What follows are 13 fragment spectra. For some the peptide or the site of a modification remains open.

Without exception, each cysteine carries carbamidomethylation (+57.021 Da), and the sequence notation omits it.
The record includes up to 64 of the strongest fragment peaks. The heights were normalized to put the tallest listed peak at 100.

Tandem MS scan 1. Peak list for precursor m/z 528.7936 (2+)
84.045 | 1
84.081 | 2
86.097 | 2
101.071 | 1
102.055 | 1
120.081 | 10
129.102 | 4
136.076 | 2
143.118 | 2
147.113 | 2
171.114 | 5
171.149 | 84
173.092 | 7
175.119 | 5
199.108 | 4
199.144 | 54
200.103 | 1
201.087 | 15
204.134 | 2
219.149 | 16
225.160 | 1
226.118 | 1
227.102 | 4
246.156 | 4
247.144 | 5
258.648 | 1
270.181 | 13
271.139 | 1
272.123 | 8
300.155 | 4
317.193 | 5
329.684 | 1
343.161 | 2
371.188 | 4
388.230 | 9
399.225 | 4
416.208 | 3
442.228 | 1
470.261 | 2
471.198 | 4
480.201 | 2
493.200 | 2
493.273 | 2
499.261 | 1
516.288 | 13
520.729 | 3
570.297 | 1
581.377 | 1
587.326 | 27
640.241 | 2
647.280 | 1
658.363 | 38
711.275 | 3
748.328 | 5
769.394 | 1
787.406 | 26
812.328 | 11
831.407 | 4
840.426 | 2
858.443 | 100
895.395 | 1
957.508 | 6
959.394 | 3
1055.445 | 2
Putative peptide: VVAEAAQAAAR (very high, 99%)
Formula: C44H77N15O15 | Order taken from the database: none
Peak assignments: Imm-E-H2O = 84.045; Imm-Q = 101.071; Imm-E = 102.055; int VA-CO = 143.118; int VA = 171.114; a2 = 171.149; int AE-CO = 173.092; y1 = 175.119; b2 = 199.144; int AQ = 200.103; int AE = 201.087; y2 = 246.156; y5²⁺ = 258.648; b3 = 270.181; int AAQ = 271.139; int AEA = 272.123; int VAE = 300.155; y3 = 317.193; y7²⁺ = 329.684; int AEAA = 343.161; y4 = 388.230; b4 = 399.225; b5 = 470.261; y5-NH3 = 499.261; y5 = 516.288; y6-NH3 = 570.297; y6 = 587.326; y7 = 658.363; y8-H2O = 769.394; y8 = 787.406; y9-H2O = 840.426; y9 = 858.443; y10 = 957.508

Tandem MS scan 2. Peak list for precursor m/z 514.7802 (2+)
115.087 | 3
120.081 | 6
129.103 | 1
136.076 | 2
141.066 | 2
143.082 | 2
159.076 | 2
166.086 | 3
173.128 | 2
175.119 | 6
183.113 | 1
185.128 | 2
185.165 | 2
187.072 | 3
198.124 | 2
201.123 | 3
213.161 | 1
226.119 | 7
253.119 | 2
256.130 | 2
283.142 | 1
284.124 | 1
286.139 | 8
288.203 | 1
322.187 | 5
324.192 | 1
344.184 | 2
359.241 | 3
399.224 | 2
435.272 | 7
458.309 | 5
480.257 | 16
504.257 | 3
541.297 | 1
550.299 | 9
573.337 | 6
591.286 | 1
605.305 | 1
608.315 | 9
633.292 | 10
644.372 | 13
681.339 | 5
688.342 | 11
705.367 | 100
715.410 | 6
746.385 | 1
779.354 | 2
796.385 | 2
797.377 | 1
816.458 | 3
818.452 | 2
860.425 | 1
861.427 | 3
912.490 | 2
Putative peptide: (pyro)-QVLPQGTFR (very high, 99%)
Formula: C47H73N13O13 | Order taken from the database: Q1-V2, G6-T7
Peak assignments: Imm-F = 120.081; int GT-H2O = 141.066; int GT = 159.076; y1 = 175.119; a2 = 183.113; int VL-CO = 185.165; int PQ-CO = 198.124; int VL = 213.161; int PQ = 226.119; int PQG = 283.142; y2 = 322.187; b3 = 324.192; y6-H2O²⁺ = 344.184; y4 = 480.257; y5-NH3 = 591.286; y5 = 608.315; y6-NH3 = 688.342; y6 = 705.367; y7 = 818.452

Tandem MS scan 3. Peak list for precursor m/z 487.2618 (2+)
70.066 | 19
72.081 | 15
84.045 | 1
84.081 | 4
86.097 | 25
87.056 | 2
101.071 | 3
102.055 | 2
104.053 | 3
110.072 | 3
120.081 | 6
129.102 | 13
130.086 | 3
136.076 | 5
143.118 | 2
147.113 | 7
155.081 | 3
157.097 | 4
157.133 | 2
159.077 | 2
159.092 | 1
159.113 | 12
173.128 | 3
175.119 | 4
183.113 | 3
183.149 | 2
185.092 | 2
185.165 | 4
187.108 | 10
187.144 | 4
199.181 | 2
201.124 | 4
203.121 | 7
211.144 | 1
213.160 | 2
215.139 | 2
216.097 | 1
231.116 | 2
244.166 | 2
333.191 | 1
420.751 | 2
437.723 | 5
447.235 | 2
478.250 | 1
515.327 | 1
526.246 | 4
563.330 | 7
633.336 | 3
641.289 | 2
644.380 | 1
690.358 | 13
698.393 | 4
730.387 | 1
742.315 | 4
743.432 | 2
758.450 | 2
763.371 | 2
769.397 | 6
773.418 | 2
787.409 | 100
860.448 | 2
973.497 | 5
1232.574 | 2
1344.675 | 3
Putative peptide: VSPGSVNWK (high, 90%)
Formula: C44H68N12O13 | Order taken from the database: S5-V6
Peak assignments: Imm-P = 70.066; Imm-V = 72.081; Imm-K-NH3 = 84.081; Imm-N = 87.056; y1-H2O = 129.102; y1-NH3 = 130.086; y1 = 147.113; int PG = 155.081; int SP-CO = 157.097; Imm-W = 159.092; a2 = 159.113; int SP = 185.092; b2 = 187.108; y2 = 333.191; y8²⁺ = 437.723; y3 = 447.235; precursor-H2O²⁺ = 478.250; y5 = 633.336; y6 = 690.358; y7-H2O = 769.397; y7 = 787.409

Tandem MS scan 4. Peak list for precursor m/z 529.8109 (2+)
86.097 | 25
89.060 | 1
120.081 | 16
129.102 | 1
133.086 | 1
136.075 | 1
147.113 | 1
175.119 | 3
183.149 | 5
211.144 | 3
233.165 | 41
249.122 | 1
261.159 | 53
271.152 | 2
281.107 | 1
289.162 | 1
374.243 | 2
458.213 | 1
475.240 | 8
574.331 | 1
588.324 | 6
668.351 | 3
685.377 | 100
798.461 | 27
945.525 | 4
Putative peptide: LFLPLWNR (very high, 99%)
Formula: C53H79N13O10 | Order taken from the database: none
Peak assignments: Imm-L/I = 86.097; Imm-F = 120.081; y1 = 175.119; int LP-CO = 183.149; int LP = 211.144; a2 = 233.165; b2 = 261.159; y2-H2O = 271.152; y2 = 289.162; b3 = 374.243; y3-NH3 = 458.213; y3 = 475.240; y4 = 588.324; y5-NH3 = 668.351; y5 = 685.377; y6 = 798.461; y7 = 945.525

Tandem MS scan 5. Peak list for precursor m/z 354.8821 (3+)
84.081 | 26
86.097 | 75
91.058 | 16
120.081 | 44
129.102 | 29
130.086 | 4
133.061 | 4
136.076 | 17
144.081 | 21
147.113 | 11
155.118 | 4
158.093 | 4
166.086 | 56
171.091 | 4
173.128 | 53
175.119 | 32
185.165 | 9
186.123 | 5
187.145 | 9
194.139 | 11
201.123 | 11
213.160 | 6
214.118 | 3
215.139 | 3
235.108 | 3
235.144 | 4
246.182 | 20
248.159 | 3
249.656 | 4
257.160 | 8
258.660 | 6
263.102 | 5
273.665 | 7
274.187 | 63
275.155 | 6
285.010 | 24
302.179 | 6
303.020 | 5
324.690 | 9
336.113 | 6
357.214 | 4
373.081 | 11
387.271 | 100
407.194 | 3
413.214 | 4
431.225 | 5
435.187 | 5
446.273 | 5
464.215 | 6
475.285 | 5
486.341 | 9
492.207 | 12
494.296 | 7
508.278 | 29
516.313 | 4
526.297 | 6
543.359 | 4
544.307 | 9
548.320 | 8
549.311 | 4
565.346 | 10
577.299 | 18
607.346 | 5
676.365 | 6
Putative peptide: LKDYGVIVR (very high, 99%)
Formula: C49H83N13O13 | Source protein: DExH-box ATP-dependent RNA helicase DExH12 (BRR2A, Q9SYP1) | Protein positions: 583-591 | Organism: Arabidopsis thaliana | Order taken from the database: L1-D3
Peak assignments: Imm-K-NH3 = 84.081; Imm-L/I = 86.097; Imm-Y = 136.076; y1-NH3 = 158.093; y1 = 175.119; y3²⁺ = 194.139; y2-NH3 = 257.160; y2 = 274.187; b3 = 357.214; y3 = 387.271; int KDY = 407.194; int DYGV = 435.187; int KDYG = 464.215; y4 = 486.341; y5 = 543.359; b5 = 577.299; b6 = 676.365

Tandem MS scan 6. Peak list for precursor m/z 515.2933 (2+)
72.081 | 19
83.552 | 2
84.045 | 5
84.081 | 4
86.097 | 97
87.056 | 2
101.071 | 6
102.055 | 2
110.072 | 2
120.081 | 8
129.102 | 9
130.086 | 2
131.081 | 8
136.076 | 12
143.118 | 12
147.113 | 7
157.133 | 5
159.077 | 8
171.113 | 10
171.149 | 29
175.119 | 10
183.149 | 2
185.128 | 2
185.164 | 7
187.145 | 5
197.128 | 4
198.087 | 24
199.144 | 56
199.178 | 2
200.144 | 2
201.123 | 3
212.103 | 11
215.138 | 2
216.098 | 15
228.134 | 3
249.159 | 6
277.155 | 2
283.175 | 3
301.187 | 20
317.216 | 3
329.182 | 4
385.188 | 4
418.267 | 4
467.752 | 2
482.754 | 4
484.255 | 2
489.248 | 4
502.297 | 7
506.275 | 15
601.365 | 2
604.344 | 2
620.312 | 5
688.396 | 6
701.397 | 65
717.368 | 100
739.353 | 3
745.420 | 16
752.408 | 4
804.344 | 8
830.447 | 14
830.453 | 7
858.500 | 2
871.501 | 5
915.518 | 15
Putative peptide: ASGLPWTVAK (high, 90%)
Formula: C48H76N12O13 | Source protein: Oxaloacetate tautomerase FAHD1, mitochondrial (FAHD1, Q93ZE5) | Protein positions: 110-119 | Organism: Arabidopsis thaliana | Order taken from the database: A1-S2, V8-A9
Peak assignments: Imm-V = 72.081; Imm-K-NH3 = 84.081; Imm-L/I = 86.097; y1-H2O = 129.102; y1-NH3 = 130.086; a2 = 131.081; y1 = 147.113; b2 = 159.077; b3-H2O = 198.087; y2-NH3 = 201.123; b3 = 216.098; a4 = 301.187; y3 = 317.216; b4 = 329.182; int PWT = 385.188; y4 = 418.267; int PWTV = 484.255; y5 = 604.344; y6 = 701.397; y8 = 871.501

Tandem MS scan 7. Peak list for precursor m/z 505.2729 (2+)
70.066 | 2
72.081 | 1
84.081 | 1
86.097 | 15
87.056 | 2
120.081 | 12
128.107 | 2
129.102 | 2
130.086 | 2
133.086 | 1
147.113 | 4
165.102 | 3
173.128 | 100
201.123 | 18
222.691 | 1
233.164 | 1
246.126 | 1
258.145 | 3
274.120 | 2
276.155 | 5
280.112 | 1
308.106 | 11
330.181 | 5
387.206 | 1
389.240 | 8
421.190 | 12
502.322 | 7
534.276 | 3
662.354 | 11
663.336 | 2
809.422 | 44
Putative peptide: SIFCIIEK (very high, 99%)
Formula: C46H76N10O13S | Order taken from the database: S1-I2
Peak assignments: Imm-K-NH3 = 84.081; Imm-L/I = 86.097; Imm-F = 120.081; y1-H2O = 129.102; y1-NH3 = 130.086; y1 = 147.113; a2 = 173.128; b2 = 201.123; int CI-CO = 246.126; y2-H2O = 258.145; int CI = 274.120; y2 = 276.155; int FC-CO = 280.112; int FC = 308.106; b3-H2O = 330.181; int CII = 387.206; y3 = 389.240; int IFC = 421.190; y4 = 502.322; int IFCI = 534.276; y5 = 662.354; y6 = 809.422

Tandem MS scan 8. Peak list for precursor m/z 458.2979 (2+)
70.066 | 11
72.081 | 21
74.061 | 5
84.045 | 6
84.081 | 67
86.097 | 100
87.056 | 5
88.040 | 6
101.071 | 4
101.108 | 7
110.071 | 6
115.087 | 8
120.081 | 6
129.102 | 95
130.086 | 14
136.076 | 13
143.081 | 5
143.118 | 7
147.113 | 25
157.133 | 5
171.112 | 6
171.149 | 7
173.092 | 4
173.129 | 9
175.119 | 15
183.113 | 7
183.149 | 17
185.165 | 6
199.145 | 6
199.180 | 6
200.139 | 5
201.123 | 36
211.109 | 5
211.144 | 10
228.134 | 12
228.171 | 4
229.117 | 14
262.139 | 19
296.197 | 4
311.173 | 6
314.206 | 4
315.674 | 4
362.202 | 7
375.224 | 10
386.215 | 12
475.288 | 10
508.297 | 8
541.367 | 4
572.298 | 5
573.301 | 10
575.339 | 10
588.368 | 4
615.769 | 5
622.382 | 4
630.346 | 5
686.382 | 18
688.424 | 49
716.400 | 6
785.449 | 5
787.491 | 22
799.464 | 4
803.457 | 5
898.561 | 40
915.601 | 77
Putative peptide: KVLSIIDK (very high, 99%)
Formula: C42H78N10O12 | Order taken from the database: S4-I5
Peak assignments: Imm-V = 72.081; Imm-K-NH3 = 84.081; Imm-L/I = 86.097; Imm-D = 88.040; a1 = 101.108; y1-H2O = 129.102; y1-NH3 = 130.086; y1 = 147.113; b2-NH3 = 211.144; b2 = 228.171; y2 = 262.139; int LSI-H2O = 296.197; int LSI = 314.206; y3 = 375.224; b5 = 541.367; y5 = 575.339; y6 = 688.424; y7 = 787.491

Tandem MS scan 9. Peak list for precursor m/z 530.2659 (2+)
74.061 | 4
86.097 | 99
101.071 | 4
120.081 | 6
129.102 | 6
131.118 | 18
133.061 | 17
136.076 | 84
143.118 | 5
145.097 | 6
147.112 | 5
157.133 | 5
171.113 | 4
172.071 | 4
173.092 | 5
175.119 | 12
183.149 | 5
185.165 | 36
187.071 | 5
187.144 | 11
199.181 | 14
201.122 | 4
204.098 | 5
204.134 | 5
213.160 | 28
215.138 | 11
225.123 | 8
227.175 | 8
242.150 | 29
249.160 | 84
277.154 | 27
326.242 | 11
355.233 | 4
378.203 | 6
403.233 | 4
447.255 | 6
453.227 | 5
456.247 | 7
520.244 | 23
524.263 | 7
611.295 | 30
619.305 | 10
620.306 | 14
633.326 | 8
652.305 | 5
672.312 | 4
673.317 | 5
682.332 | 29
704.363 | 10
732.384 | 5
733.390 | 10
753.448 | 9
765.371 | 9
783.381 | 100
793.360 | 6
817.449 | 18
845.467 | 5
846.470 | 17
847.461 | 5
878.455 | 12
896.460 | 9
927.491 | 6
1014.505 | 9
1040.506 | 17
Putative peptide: YLTASAMFR (very high, 99%)
Formula: C48H74N12O13S | Order taken from the database: M7-F8
Peak assignments: Imm-T = 74.061; Imm-L/I = 86.097; Imm-F = 120.081; Imm-Y = 136.076; int TA-CO = 145.097; int TA = 173.092; y1 = 175.119; int LT-CO = 187.144; int LT = 215.138; a2 = 249.160; b2 = 277.154; b3 = 378.203; y3 = 453.227; y4 = 524.263; y5 = 611.295; y6 = 682.332; y7-H2O = 765.371; y7 = 783.381; y8-H2O = 878.455; y8 = 896.460

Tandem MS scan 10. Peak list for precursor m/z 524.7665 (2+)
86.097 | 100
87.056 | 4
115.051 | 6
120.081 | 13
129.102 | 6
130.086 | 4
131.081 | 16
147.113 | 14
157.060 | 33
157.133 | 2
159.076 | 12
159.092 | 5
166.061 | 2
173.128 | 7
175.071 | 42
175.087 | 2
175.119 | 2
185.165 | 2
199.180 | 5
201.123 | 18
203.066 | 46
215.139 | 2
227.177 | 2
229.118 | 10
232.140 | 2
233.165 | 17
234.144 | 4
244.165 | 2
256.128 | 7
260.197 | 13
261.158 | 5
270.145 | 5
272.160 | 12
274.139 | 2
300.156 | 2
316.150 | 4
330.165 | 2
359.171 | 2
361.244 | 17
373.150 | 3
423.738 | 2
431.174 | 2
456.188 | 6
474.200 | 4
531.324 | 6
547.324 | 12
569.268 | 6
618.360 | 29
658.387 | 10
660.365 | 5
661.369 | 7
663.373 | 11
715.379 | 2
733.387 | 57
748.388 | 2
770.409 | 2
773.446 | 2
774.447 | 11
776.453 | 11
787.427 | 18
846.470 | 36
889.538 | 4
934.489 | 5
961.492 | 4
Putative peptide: SDLDAWTLK (high, 90%)
Formula: C47H73N11O16 | Order taken from the database: none
Peak assignments: Imm-L/I = 86.097; y1-H2O = 129.102; y1-NH3 = 130.086; y1 = 147.113; Imm-W = 159.092; a2 = 175.071; int DL-CO = 201.123; b2 = 203.066; int TL = 215.139; int DL = 229.118; y2 = 260.197; int LDA = 300.156; b3 = 316.150; int AWT = 359.171; y3 = 361.244; int DAW = 373.150; y7²⁺ = 423.738; b4 = 431.174; int DAWT = 474.200; y4 = 547.324; y5 = 618.360; y6-H2O = 715.379; y6 = 733.387; y7 = 846.470; y8 = 961.492

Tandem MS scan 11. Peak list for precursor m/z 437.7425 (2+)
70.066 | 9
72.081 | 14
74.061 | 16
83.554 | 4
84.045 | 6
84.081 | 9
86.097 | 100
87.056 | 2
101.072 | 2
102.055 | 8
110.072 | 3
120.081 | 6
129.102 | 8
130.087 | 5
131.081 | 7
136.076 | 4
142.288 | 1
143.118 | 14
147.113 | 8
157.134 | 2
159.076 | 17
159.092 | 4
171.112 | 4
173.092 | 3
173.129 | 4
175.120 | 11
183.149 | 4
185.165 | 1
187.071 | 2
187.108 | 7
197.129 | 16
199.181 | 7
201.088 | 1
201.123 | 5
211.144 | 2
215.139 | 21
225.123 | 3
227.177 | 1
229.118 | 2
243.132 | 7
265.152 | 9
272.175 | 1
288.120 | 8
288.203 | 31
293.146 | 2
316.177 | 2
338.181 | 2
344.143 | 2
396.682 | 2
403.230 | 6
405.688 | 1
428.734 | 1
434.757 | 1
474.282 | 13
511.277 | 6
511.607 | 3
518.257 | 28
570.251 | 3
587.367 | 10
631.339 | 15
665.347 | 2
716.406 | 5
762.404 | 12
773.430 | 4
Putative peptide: TGELWLR (low, 50%); else TGELWIR (low, 50%)
The I/L forms fit the peaks equally well.
Peak assignments, assuming the first: a1 = 74.061; Imm-E-H2O = 84.045; Imm-L/I = 86.097; Imm-E = 102.055; a2 = 131.081; b2 = 159.076; Imm-W = 159.092; y1 = 175.120; int GE = 187.071; int EL-CO = 215.139; int EL-H2O = 225.123; int EL = 243.132; b3 = 288.120; y2 = 288.203; precursor-H2O²⁺ = 428.734; y3 = 474.282; y4 = 587.367; y5 = 716.406; y6 = 773.430

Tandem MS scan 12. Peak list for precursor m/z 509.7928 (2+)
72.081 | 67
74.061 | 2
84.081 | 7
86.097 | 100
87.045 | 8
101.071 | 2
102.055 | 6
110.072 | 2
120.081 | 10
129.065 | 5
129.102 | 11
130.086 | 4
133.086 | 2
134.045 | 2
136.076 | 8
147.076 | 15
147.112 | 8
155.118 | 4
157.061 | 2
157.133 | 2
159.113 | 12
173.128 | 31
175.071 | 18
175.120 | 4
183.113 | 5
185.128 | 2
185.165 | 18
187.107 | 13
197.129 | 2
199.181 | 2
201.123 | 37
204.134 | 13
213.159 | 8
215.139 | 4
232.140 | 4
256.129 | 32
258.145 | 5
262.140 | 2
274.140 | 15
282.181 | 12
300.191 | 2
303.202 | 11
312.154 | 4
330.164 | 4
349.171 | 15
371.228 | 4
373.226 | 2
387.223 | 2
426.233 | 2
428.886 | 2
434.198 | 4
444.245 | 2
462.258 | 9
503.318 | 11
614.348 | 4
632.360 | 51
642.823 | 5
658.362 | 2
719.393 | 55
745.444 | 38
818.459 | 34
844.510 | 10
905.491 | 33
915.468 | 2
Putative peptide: LSVSGLLSDK (very high, 99%)
Formula: C44H79N11O16 | Order taken from the database: none
Peak assignments: Imm-V = 72.081; Imm-K-NH3 = 84.081; Imm-L/I = 86.097; y1-H2O = 129.102; y1-NH3 = 130.086; y1 = 147.112; int SV-CO = 159.113; a2 = 173.128; b2-H2O = 183.113; int SV = 187.107; b2 = 201.123; int SGL = 258.145; y2 = 262.140; b3-H2O = 282.181; b3 = 300.191; y3 = 349.171; int SGLL = 371.228; b4 = 387.223; b5-H2O = 426.233; b5 = 444.245; y4 = 462.258; y6-H2O = 614.348; y6 = 632.360; y7 = 719.393; y8 = 818.459; y9 = 905.491
Further peaks fit a co-eluting peptide: SSVLESIVGK/2 at m/z 509.79, with b2 = 175.071; y2 = 204.134; b3 = 274.140; y3 = 303.202; y5 = 503.318; y7 = 745.444; y8 = 844.510

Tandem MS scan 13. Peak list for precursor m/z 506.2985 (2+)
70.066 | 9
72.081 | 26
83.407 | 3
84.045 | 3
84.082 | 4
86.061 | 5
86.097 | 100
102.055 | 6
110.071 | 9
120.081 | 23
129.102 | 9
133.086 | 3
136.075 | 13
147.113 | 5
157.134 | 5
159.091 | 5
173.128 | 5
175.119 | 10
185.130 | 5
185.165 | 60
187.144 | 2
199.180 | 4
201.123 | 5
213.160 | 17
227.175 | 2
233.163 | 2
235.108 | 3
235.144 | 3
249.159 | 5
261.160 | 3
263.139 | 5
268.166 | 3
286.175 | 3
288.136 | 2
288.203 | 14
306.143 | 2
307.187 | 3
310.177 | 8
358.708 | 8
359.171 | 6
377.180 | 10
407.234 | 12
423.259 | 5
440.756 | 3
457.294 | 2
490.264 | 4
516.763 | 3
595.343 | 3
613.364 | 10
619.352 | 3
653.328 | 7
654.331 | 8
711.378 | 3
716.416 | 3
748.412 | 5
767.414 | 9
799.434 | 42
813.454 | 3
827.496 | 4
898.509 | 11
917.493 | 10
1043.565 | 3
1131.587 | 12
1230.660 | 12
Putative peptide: IVGFTAIYK (very high, 99%)
Formula: C50H78N10O12 | Order taken from the database: G3-F4, T5-A6
Peak assignments: Imm-V = 72.081; Imm-K-NH3 = 84.082; Imm-L/I = 86.097; Imm-F = 120.081; y1-H2O = 129.102; Imm-Y = 136.075; y1 = 147.113; int AI-CO = 157.134; int AI = 185.130; a2 = 185.165; b2 = 213.160; int TAI-H2O = 268.166; int TAI = 286.175; int GFT-H2O = 288.136; int GFT = 306.143; y2 = 310.177; int GFTA = 377.180; y3 = 423.259; y8-H2O²⁺ = 440.756; y5 = 595.343; y7 = 799.434; y8 = 898.509

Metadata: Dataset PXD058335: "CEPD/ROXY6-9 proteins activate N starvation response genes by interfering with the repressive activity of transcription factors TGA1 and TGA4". The sample was obtained from Arabidopsis thaliana. Digestion was done with trypsin. Measurements were performed with Q Exactive HF as the instrument. Processing: isotope clusters collapsed and converted to charge 1; other peaks left as measured.